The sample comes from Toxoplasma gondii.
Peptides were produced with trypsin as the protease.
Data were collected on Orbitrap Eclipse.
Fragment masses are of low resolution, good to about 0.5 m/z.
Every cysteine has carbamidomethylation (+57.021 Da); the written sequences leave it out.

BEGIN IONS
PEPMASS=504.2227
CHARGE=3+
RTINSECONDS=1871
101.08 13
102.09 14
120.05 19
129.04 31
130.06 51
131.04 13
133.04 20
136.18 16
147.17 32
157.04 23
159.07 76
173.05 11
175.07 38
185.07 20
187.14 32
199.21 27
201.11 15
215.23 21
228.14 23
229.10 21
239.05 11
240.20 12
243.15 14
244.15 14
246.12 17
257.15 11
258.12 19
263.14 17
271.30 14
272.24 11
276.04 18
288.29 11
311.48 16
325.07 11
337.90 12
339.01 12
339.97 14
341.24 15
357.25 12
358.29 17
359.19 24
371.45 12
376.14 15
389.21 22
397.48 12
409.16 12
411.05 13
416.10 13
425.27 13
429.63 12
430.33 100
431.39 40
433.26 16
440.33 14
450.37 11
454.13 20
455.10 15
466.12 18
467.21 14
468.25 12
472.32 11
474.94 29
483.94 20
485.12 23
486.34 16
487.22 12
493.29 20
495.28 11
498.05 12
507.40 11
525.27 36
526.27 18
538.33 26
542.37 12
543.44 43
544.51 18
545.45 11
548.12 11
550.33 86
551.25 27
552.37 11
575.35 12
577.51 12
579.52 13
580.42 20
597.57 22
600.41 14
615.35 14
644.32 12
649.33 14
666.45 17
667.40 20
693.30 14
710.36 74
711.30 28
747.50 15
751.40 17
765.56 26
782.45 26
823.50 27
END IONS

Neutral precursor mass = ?
1509.646 Da, where the mass equals 3 times (m/z − 1.00728).

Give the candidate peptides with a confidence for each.
QQTGSLWCGSCAR
Confidence: 99%

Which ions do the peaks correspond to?
immonium W at 159.07, y1 at 175.07, y2 at 246.12, b2 at 257.15, b3 at 358.29, y4 at 493.29, y5 at 550.33, y5+i at 551.25, y10^2 at 577.51, b6 at 615.35, y6 at 710.36, y6+i at 711.30

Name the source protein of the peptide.
Uncharacterized protein (TGME49_313780, A0A125YIG0), residues 451 to 463.

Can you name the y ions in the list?
y1, y2, y4, y5, y6 and y10.